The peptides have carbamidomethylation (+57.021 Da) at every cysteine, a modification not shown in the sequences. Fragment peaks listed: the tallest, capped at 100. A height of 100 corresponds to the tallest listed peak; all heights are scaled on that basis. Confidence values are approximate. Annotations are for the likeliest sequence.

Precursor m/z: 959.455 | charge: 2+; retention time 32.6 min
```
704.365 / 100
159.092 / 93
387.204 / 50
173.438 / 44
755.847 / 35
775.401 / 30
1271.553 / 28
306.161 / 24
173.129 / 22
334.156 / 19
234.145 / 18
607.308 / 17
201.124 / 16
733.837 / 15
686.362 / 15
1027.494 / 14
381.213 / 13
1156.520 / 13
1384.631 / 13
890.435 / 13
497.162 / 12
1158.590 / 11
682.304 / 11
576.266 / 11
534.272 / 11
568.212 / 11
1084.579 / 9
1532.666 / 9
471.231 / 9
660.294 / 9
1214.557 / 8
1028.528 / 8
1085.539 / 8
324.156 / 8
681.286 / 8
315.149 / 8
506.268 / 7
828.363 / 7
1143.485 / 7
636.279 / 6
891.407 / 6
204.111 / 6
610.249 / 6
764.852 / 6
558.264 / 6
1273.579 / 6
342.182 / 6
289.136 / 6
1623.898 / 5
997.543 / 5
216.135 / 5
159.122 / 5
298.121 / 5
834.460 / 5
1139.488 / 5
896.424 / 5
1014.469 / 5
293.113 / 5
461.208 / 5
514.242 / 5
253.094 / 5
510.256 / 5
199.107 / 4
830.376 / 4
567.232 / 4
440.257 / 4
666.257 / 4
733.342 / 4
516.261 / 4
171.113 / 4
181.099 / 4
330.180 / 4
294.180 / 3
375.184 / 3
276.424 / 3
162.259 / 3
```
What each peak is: 159.09 is W immonium, 173.13 is a2, 201.12 is b2, 216.14 is y2-18, 234.15 is y2, 253.09 is internal HD, 306.16 is internal WF-28, 324.16 is internal PPE, 334.16 is internal WF, 381.21 is y3, 387.20 is b3, 497.16 is internal N[Deamidated]EHD, 510.26 is y4, 514.24 is y9(2+), 516.26 is b4-18, 534.27 is b4, 607.31 is y5, 636.28 is y11(2+), 686.36 is y6-18, 704.37 is y6, 775.40 is y7, 890.44 is y8, 891.41 is b7, 1027.49 is y9, 1139.49 is y10-17, 1156.52 is y10, 1214.56 is b10, 1271.55 is y11, 1384.63 is y12
Candidates, best first:
* SIWFIN[Deamidated]EHDAPPEFSK (confidence 99%)
Modifications: deamidation on N6
Theoretical neutral mass: 1916.8945 Da
Intensity explained: 61%
Bond coverage: 13 of 15
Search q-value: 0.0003
Source protein: Glycosyltransferase, group 1 family protein (HMPREF0397_1952, D5RFG7)
Measured neutral mass: 1916.895 Da
Stretches of unproven order: S1-I2, S15-K16

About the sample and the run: The sample was taken from Fusobacterium nucleatum subsp. nucleatum ATCC 23726. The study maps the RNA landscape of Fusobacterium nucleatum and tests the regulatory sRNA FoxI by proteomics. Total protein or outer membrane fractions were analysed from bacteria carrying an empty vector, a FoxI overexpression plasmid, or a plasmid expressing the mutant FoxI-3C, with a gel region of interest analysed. Recorded for this sample: strain: ATCC 23726. The protein sample was treated with trypsin for digestion. Recorded with HCD fragmentation (instrument: Orbitrap Fusion).